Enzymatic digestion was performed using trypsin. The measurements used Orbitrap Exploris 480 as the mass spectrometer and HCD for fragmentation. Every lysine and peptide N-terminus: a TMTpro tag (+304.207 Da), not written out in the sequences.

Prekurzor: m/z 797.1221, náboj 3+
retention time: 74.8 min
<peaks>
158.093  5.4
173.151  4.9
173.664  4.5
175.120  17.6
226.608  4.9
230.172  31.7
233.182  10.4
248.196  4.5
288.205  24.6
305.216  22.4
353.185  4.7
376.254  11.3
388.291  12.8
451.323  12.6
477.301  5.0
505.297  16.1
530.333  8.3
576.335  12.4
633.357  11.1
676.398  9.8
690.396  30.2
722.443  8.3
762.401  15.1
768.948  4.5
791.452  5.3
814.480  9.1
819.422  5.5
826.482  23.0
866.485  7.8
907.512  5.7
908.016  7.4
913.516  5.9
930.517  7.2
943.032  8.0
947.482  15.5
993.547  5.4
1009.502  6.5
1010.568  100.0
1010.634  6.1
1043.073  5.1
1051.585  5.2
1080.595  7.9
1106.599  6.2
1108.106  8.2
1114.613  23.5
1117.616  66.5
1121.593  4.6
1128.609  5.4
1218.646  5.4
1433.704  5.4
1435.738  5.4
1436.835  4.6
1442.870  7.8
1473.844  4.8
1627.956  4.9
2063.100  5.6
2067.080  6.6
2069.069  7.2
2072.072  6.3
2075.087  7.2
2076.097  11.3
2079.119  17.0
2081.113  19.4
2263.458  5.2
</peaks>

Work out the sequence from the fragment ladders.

Charge 3+ and m/z 797.1221 put the neutral mass of the precursor at 2388.344 Da.

The y series goes from the C-terminus, and its starting value is water plus a proton (19.018):
y1 175.120: +156.102 = R
y2 288.205: +113.085 = L/I
y4 530.333: +242.128 = possibly E + L/I (order not shown)
y(n) 826.482: +296.149 = an open gap
y(n) 913.516: +87.034 = S
y(n) 1010.568: +97.052 = P
y(n) 1442.870: +432.302 = K(+304.21)
y(n) 1627.956: +185.086 = possibly A + N, or G + Q (order not shown)
Beyond the last y ion, up to the whole peptide (MH+): 761.40 = an open gap

b ladder from the N-terminus, baseline proton = 1.007:
b1 376.254: +375.247 = A with the terminal +304.21
b2 505.297: +129.043 = E
b3 576.335: +71.038 = A
b4 633.357: +57.022 = G
b5 762.401: +129.044 = E
b6 819.422: +57.021 = G
b7 947.482: +128.060 = Q

Sequence with mass gaps: AEAGEGQKPS(296.149 Da)(242.128 Da)LR. Mass does not tell L from I, so L stands for either.

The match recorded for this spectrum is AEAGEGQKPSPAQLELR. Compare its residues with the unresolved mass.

PAQ weighs 296.148, for the gap of 296.149.
LE weighs 242.127, for the gap of 242.128.
The whole peptide comes to 2388.326 Da, against 2388.344 measured.

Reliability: 0.99
Annotation:
y(9) 1010.568
b(8)²⁺ 690.396
y(2) 288.205
y(7) 826.482
tag ion 305.216
y(1) 175.120
b(2) 505.297
b(7) 947.482
b(5) 762.401
b(3) 576.335
b(1) 376.254
b(4) 633.357
y(12)²⁺ 814.480
y(4) 530.333
y(15)²⁺ 943.032
y(10) 1442.870
b(12)²⁺ 866.485
y(14)²⁺ 13C 908.016
b(13)²⁺ 930.517
y(8) 913.516
y(14)²⁺ 907.512
b(6) 819.422
y(9)-NH3 993.547
y(1)-NH3 158.093
precursor-NH3³⁺ 791.452
b(15)²⁺ 1051.585
b(15)-NH3²⁺ 1043.073
a(2) 477.301
y(12) 1627.956
internal PSPA 353.185